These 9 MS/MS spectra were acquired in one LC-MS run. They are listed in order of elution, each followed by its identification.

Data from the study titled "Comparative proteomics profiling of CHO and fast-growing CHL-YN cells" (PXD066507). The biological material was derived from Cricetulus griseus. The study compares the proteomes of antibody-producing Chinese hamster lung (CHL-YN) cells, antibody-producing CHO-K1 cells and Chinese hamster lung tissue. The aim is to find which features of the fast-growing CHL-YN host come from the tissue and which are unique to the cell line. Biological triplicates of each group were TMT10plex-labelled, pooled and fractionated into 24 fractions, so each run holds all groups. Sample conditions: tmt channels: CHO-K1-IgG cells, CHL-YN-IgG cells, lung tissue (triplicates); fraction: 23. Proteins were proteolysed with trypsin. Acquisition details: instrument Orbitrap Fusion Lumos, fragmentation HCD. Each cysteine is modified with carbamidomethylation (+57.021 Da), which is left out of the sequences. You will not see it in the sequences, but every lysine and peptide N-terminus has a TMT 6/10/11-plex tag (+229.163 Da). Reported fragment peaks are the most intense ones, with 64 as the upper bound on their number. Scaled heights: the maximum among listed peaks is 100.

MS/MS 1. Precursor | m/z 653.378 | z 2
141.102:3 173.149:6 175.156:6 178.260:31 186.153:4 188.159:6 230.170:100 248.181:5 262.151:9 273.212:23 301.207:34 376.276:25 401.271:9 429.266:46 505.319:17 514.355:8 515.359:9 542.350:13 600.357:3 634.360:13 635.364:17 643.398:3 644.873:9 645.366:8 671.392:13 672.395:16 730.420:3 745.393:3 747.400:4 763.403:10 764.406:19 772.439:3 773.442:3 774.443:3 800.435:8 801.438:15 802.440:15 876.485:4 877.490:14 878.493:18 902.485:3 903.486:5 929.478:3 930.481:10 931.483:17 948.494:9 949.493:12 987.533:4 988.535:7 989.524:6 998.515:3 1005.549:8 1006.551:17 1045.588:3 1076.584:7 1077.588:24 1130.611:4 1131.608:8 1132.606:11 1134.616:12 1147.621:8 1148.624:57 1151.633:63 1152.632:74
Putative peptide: AQIEEEK at M+1 [0.95]
Ion assignments:
141.102 3 none
173.149 6 none
175.156 6 none
178.260 31 none
186.153 4 none
188.159 6 none
230.170 100 intact tag
248.181 5 none
262.151 9 none
273.212 23 a1
301.207 34 b1
376.276 25 y1
401.271 9 a2
429.266 46 b2
505.319 17 y2
514.355 8 a3
515.359 9 a3 13C
542.350 13 b3
600.357 3 none
634.360 13 y3
635.364 17 y3 13C
643.398 3 a4
644.873 9 none
645.366 8 none
671.392 13 b4
672.395 16 b4 13C
730.420 3 none
745.393 3 y4-H2O
747.400 4 none
763.403 10 y4
764.406 19 y4 13C
772.439 3 a5
773.442 3 a5 13C
774.443 3 none
800.435 8 b5
801.438 15 b5 13C
802.440 15 b5 13C2
876.485 4 y5
877.490 14 y5 13C
878.493 18 none
902.485 3 none
903.486 5 none
929.478 3 b6
930.481 10 b6 13C
931.483 17 none
948.494 9 none
949.493 12 none
987.533 4 none
988.535 7 none
989.524 6 none
998.515 3 none
1005.549 8 none
1006.551 17 none
1045.588 3 none
1076.584 7 none
1077.588 24 none
1130.611 4 none
1131.608 8 none
1132.606 11 none
1134.616 12 none
1147.621 8 none
1148.624 57 none
1151.633 63 none
1152.632 74 none

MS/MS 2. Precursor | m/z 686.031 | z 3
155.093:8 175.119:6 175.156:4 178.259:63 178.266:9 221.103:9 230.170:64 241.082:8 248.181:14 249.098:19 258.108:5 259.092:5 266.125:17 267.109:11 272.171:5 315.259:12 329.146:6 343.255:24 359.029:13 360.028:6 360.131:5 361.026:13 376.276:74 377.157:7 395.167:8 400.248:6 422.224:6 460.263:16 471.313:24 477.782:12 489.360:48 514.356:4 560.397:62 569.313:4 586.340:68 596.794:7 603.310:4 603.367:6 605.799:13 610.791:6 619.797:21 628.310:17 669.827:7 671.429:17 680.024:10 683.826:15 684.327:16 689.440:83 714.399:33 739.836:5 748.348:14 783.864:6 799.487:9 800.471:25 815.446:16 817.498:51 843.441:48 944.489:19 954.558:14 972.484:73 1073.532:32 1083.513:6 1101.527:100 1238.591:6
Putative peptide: LQDQEEEHQEALK at M+1 [0.99]
Ion assignments:
155.093 8 none
175.119 6 none
175.156 4 none
178.259 63 none
178.266 9 none
221.103 9 none
230.170 64 intact tag
241.082 8 internal EE-H2O
248.181 14 none
249.098 19 internal EH-H2O
258.108 5 internal QE
259.092 5 internal EE
266.125 17 internal HQ
267.109 11 internal EH
272.171 5 none
315.259 12 a1
329.146 6 internal QEA
343.255 24 b1
359.029 13 none
360.028 6 none
360.131 5 none
361.026 13 none
376.276 74 y1
377.157 7 internal EHQ-H2O
395.167 8 internal EHQ
400.248 6 y5-H2O++
422.224 6 none
460.263 16 none
471.313 24 b2
477.782 12 y6++
489.360 48 y2
514.356 4 none
560.397 62 y3
569.313 4 b3-NH3
586.340 68 b3
596.794 7 none
603.310 4 none
603.367 6 none
605.799 13 none
610.791 6 b8-H2O++
619.797 21 b8++
628.310 17 none
669.827 7 none
671.429 17 y4-H2O
680.024 10 parent-NH3+++
683.826 15 b9++
684.327 16 b9++ 13C
689.440 83 y4
714.399 33 b4
739.836 5 b10-NH3++
748.348 14 b10++
783.864 6 b11++
799.487 9 y5-H2O
800.471 25 y5-NH3
815.446 16 a5
817.498 51 y5
843.441 48 b5
944.489 19 a6
954.558 14 y6
972.484 73 b6
1073.532 32 a7
1083.513 6 b7-H2O
1101.527 100 b7
1238.591 6 b8

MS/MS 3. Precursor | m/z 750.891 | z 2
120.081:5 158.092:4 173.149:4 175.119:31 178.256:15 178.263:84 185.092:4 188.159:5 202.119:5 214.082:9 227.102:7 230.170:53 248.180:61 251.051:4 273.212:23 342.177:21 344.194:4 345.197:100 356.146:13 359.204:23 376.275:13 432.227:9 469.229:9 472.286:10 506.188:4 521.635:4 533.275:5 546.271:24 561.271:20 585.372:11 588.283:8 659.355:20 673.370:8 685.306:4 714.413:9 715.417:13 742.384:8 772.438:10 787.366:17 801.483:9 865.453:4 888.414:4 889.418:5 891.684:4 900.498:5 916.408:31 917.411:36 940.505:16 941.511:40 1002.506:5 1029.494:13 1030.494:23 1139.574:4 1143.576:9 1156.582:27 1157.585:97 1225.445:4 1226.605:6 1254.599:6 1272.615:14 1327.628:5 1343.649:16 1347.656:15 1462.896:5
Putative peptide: N[+0.9840]SEPEEIIPSR [0.99]
Ion assignments:
120.081 5 none
158.092 4 y1-NH3
173.149 4 none
175.119 31 y1
178.256 15 none
178.263 84 none
185.092 4 none
188.159 5 none
202.119 5 none
214.082 9 none
227.102 7 none
230.170 53 intact tag
248.180 61 none
251.051 4 none
273.212 23 none
342.177 21 y3-NH3
344.194 4 none
345.197 100 b1
356.146 13 internal EPE
359.204 23 y3
376.275 13 none
432.227 9 b2
469.229 9 internal PEEI
472.286 10 y4
506.188 4 none
521.635 4 none
533.275 5 a3
546.271 24 none
561.271 20 b3
585.372 11 y5
588.283 8 none
659.355 20 none
673.370 8 none
685.306 4 none
714.413 9 y6
715.417 13 none
742.384 8 none
772.438 10 none
787.366 17 b5
801.483 9 none
865.453 4 none
888.414 4 a6
889.418 5 none
891.684 4 none
900.498 5 none
916.408 31 b6
917.411 36 b6 13C
940.505 16 y8
941.511 40 none
1002.506 5 none
1029.494 13 b7
1030.494 23 none
1139.574 4 none
1143.576 9 none
1156.582 27 y10
1157.585 97 none
1225.445 4 none
1226.605 6 none
1254.599 6 none
1272.615 14 none
1327.628 5 none
1343.649 16 none
1347.656 15 none
1462.896 5 none

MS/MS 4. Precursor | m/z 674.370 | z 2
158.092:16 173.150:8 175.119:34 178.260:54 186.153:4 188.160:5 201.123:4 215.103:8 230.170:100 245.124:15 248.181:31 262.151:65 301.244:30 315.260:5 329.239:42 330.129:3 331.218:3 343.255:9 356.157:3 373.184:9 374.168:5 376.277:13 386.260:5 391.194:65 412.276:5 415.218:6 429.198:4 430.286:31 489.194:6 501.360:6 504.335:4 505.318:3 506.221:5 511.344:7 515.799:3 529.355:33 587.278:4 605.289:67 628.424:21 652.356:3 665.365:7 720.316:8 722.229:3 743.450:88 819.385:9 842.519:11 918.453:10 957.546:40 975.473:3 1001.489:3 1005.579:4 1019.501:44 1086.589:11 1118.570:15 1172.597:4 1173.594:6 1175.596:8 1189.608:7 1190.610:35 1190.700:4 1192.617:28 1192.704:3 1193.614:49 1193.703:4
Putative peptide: VTVVDVN[+0.9840]ESR [0.99]
Ion assignments:
158.092 16 y1-NH3
173.150 8 none
175.119 34 y1
178.260 54 none
186.153 4 none
188.160 5 none
201.123 4 internal TV
215.103 8 internal VD
230.170 100 intact tag
245.124 15 y2-NH3
248.181 31 none
262.151 65 y2
301.244 30 a1
315.260 5 none
329.239 42 b1
330.129 3 internal DVN[+0.9840]
331.218 3 none
343.255 9 none
356.157 3 none
373.184 9 y3-H2O
374.168 5 y3-NH3
376.277 13 none
386.260 5 none
391.194 65 y3
412.276 5 b2-H2O
415.218 6 internal TVVD
429.198 4 internal VDVN[+0.9840]
430.286 31 b2
489.194 6 y4-NH3
501.360 6 a3
504.335 4 none
505.318 3 none
506.221 5 y4
511.344 7 b3-H2O
515.799 3 none
529.355 33 b3
587.278 4 y5-H2O
605.289 67 y5
628.424 21 b4
652.356 3 none
665.365 7 parent-H2O++
720.316 8 y6
722.229 3 none
743.450 88 b5
819.385 9 y7
842.519 11 b6
918.453 10 y8
957.546 40 b7
975.473 3 none
1001.489 3 y9-H2O
1005.579 4 none
1019.501 44 y9
1086.589 11 b8
1118.570 15 none
1172.597 4 none
1173.594 6 none
1175.596 8 none
1189.608 7 none
1190.610 35 none
1190.700 4 none
1192.617 28 none
1192.704 3 none
1193.614 49 none
1193.703 4 none

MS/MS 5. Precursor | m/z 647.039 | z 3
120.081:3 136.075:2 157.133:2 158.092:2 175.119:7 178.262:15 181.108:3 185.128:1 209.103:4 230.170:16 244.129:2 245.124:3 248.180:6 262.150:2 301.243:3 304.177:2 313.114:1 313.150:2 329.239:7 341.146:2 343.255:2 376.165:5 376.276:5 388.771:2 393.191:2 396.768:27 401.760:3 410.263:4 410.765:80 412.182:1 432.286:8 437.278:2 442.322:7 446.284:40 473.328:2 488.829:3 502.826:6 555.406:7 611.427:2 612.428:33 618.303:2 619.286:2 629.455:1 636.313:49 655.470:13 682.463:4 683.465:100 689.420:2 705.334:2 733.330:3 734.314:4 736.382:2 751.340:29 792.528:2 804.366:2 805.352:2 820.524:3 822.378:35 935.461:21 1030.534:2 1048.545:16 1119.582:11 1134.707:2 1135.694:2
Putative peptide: VLLGAHALLAN[+0.9840]GSVMSR [0.99]
Ion assignments:
120.081 3 none
136.075 2 none
157.133 2 internal AL-CO
158.092 2 y1-NH3
175.119 7 y1
178.262 15 none
181.108 3 internal AH-CO
185.128 1 internal AL
209.103 4 internal AH
230.170 16 intact tag
244.129 2 internal GSV
245.124 3 y2-NH3
248.180 6 none
262.150 2 y2
301.243 3 a1
304.177 2 none
313.114 1 none
313.150 2 none
329.239 7 b1
341.146 2 none
343.255 2 none
376.165 5 y3-NH3
376.276 5 none
388.771 2 none
393.191 2 y3
396.768 27 none
401.760 3 b6-H2O++
410.263 4 none
410.765 80 b6++
412.182 1 none
432.286 8 none
437.278 2 b7-H2O++
442.322 7 b2
446.284 40 b7++
473.328 2 none
488.829 3 none
502.826 6 b8++
555.406 7 b3
611.427 2 none
612.428 33 b4
618.303 2 y6-H2O
619.286 2 y6-NH3
629.455 1 none
636.313 49 y6
655.470 13 a5
682.463 4 none
683.465 100 b5
689.420 2 none
705.334 2 none
733.330 3 y7-H2O
734.314 4 y7-NH3
736.382 2 none
751.340 29 y7
792.528 2 a6
804.366 2 y8-H2O
805.352 2 y8-NH3
820.524 3 b6
822.378 35 y8
935.461 21 y9
1030.534 2 y10-H2O
1048.545 16 y10
1119.582 11 y11
1134.707 2 none
1135.694 2 none

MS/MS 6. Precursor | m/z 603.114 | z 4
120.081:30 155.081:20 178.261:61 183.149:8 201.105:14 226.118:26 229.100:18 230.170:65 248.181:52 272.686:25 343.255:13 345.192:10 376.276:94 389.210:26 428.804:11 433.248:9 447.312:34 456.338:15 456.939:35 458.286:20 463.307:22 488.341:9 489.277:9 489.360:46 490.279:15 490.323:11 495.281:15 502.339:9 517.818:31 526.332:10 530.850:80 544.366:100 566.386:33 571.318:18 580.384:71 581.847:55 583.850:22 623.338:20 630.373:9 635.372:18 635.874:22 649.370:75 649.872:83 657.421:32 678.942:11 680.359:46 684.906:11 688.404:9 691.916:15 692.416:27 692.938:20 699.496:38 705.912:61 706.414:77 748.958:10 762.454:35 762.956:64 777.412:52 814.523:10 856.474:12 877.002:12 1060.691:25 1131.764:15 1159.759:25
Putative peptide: GSSPKPPGMILPMIPAK at M+1 [0.99]
Ion assignments:
120.081 30 none
155.081 20 none
178.261 61 none
183.149 8 none
201.105 14 none
226.118 26 none
229.100 18 none
230.170 65 intact tag
248.181 52 none
272.686 25 y3++
343.255 13 none
345.192 10 none
376.276 94 y1
389.210 26 none
428.804 11 none
433.248 9 none
447.312 34 y2
456.338 15 none
456.939 35 none
458.286 20 b5++
463.307 22 none
488.341 9 none
489.277 9 none
489.360 46 none
490.279 15 none
490.323 11 none
495.281 15 none
502.339 9 none
517.818 31 none
526.332 10 none
530.850 80 none
544.366 100 y3
566.386 33 none
571.318 18 none
580.384 71 none
581.847 55 none
583.850 22 b8++
623.338 20 none
630.373 9 none
635.372 18 none
635.874 22 none
649.370 75 b9++
649.872 83 b9++ 13C
657.421 32 none
678.942 11 none
680.359 46 none
684.906 11 none
688.404 9 none
691.916 15 none
692.416 27 none
692.938 20 none
699.496 38 none
705.912 61 b10++
706.414 77 b10++ 13C
748.958 10 none
762.454 35 b11++
762.956 64 b11++ 13C
777.412 52 none
814.523 10 none
856.474 12 none
877.002 12 none
1060.691 25 none
1131.764 15 none
1159.759 25 none

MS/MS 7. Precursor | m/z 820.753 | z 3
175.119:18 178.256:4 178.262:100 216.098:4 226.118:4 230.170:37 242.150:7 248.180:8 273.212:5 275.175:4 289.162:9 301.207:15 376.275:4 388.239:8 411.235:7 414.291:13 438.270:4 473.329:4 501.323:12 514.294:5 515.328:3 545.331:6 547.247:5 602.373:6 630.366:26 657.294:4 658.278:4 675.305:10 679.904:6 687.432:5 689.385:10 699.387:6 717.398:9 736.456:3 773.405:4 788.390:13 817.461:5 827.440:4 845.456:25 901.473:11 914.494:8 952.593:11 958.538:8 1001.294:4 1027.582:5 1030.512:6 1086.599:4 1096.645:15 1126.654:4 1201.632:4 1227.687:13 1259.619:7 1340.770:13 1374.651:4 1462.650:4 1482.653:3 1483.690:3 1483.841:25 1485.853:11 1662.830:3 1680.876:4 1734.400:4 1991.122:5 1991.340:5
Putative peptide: SALESQLQDTQELLQEENR [0.98]
Ion assignments:
175.119 18 y1
178.256 4 none
178.262 100 none
216.098 4 none
226.118 4 none
230.170 37 intact tag
242.150 7 none
248.180 8 none
273.212 5 none
275.175 4 none
289.162 9 y2
301.207 15 none
376.275 4 none
388.239 8 b2
411.235 7 none
414.291 13 none
438.270 4 none
473.329 4 a3
501.323 12 b3
514.294 5 none
515.328 3 none
545.331 6 none
547.247 5 y4
602.373 6 a4
630.366 26 b4
657.294 4 y5-H2O
658.278 4 y5-NH3
675.305 10 y5
679.904 6 none
687.432 5 none
689.385 10 none
699.387 6 b5-H2O
717.398 9 b5
736.456 3 none
773.405 4 none
788.390 13 y6
817.461 5 a6
827.440 4 b6-H2O
845.456 25 b6
901.473 11 y7
914.494 8 none
952.593 11 none
958.538 8 b7
1001.294 4 none
1027.582 5 none
1030.512 6 y8
1086.599 4 b8
1096.645 15 none
1126.654 4 none
1201.632 4 b9
1227.687 13 none
1259.619 7 y10
1340.770 13 none
1374.651 4 y11
1462.650 4 none
1482.653 3 none
1483.690 3 none
1483.841 25 none
1485.853 11 none
1662.830 3 none
1680.876 4 none
1734.400 4 none
1991.122 5 none
1991.340 5 none

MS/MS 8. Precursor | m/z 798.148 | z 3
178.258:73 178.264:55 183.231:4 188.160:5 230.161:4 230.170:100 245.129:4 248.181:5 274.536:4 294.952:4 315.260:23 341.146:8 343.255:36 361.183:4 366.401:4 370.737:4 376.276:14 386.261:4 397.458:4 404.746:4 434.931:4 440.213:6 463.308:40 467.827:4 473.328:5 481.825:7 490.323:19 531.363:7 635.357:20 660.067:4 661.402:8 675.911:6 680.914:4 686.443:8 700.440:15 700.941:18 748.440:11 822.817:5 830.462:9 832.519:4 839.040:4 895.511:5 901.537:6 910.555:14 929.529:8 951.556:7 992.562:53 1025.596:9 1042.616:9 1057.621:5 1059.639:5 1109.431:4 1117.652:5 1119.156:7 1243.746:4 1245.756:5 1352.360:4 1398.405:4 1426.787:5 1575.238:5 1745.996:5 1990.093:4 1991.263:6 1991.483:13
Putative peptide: IFPNEVLKPFLGDSK at M+1 [0.99]
Ion assignments:
178.258 73 none
178.264 55 none
183.231 4 none
188.160 5 none
230.161 4 none
230.170 100 intact tag
245.129 4 none
248.181 5 none
274.536 4 none
294.952 4 none
315.260 23 a1
341.146 8 internal PNE
343.255 36 b1
361.183 4 none
366.401 4 none
370.737 4 none
376.276 14 y1
386.261 4 none
397.458 4 none
404.746 4 none
434.931 4 none
440.213 6 internal PNEV
463.308 40 y2
467.827 4 none
473.328 5 none
481.825 7 none
490.323 19 b2
531.363 7 none
635.357 20 y4
660.067 4 none
661.402 8 none
675.911 6 none
680.914 4 none
686.443 8 none
700.440 15 b8++
700.941 18 b8++ 13C
748.440 11 y5
822.817 5 none
830.462 9 b5
832.519 4 none
839.040 4 none
895.511 5 y6
901.537 6 a6
910.555 14 internal PNEVLK
929.529 8 b6
951.556 7 y13++
992.562 53 y7
1025.596 9 b7-NH3
1042.616 9 b7
1057.621 5 none
1059.639 5 none
1109.431 4 none
1117.652 5 none
1119.156 7 none
1243.746 4 none
1245.756 5 none
1352.360 4 none
1398.405 4 none
1426.787 5 none
1575.238 5 none
1745.996 5 none
1990.093 4 none
1991.263 6 none
1991.483 13 none

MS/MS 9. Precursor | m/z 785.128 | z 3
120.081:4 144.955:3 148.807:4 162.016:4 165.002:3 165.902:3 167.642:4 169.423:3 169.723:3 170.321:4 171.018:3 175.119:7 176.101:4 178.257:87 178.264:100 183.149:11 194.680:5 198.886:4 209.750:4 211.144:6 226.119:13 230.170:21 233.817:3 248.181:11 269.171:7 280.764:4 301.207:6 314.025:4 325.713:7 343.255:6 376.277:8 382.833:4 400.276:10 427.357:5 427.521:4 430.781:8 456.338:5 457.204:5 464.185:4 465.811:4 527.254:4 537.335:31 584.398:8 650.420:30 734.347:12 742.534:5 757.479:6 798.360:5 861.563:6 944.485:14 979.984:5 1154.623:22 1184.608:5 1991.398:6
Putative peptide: AVHIPLPQLPLPLPYPSDR at M+1 [0.99]
Ion assignments:
120.081 4 none
144.955 3 none
148.807 4 none
162.016 4 none
165.002 3 none
165.902 3 none
167.642 4 none
169.423 3 none
169.723 3 none
170.321 4 none
171.018 3 none
175.119 7 y1
176.101 4 none
178.257 87 none
178.264 100 none
183.149 11 none
194.680 5 none
198.886 4 none
209.750 4 none
211.144 6 none
226.119 13 none
230.170 21 intact tag
233.817 3 none
248.181 11 none
269.171 7 b3++
280.764 4 none
301.207 6 b1
314.025 4 none
325.713 7 b4++
343.255 6 none
376.277 8 none
382.833 4 none
400.276 10 b2
427.357 5 none
427.521 4 none
430.781 8 b6++
456.338 5 none
457.204 5 y4-NH3
464.185 4 none
465.811 4 none
527.254 4 none
537.335 31 b3
584.398 8 none
650.420 30 b4
734.347 12 y6
742.534 5 none
757.479 6 none
798.360 5 none
861.563 6 none
944.485 14 y8
979.984 5 none
1154.623 22 y10
1184.608 5 none
1991.398 6 none